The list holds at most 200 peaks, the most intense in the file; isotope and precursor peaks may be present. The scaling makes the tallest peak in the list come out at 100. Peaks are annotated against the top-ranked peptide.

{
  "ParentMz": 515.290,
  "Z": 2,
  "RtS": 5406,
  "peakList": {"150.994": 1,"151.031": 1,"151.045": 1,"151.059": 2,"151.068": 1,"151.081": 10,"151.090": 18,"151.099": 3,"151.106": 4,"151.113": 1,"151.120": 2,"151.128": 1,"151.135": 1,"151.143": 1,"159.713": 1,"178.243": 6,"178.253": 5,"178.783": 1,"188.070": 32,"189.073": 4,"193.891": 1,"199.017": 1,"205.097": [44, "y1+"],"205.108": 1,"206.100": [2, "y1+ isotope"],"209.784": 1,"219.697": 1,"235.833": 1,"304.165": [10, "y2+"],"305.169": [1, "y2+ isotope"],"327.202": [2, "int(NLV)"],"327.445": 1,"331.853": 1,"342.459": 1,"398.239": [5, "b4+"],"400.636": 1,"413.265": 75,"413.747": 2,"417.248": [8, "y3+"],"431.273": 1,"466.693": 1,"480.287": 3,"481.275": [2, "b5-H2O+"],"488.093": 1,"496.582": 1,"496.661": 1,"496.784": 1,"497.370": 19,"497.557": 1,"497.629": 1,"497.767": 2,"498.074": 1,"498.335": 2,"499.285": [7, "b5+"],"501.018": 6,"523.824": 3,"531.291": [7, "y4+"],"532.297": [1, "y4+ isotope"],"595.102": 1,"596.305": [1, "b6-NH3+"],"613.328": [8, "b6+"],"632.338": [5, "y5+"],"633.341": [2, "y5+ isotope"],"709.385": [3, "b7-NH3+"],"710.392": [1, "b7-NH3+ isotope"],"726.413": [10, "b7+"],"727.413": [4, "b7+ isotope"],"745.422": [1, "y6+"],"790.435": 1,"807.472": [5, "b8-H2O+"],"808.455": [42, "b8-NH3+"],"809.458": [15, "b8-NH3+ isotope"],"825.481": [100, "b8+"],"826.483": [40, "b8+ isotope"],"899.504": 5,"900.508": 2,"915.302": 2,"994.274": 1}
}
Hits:
- VANLTNLVW [99%]
Elemental formula: C48H76N12O13; Monoisotopic mass: 1028.5655 Da; Share of listed intensity explained: 58%; Bonds covered: 6 of 8; Species: Homo sapiens; Order not fixed by the main ion series: V1-N3

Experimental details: This one is from Homo sapiens. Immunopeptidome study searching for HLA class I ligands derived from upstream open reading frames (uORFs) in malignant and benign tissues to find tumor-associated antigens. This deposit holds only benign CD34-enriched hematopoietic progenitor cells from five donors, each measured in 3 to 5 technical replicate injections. Sample details: material: CD34-enriched hematopoietic progenitor cells from mobilized blood; clinical group: benign (no hematological malignancy); extract: HLA class I peptides (W6/32 immunoaffinity); method: nano-LC-MS/MS, Orbitrap Fusion Lumos, CID, positive. There was no protease digestion in this experiment. Fragmentation | CID.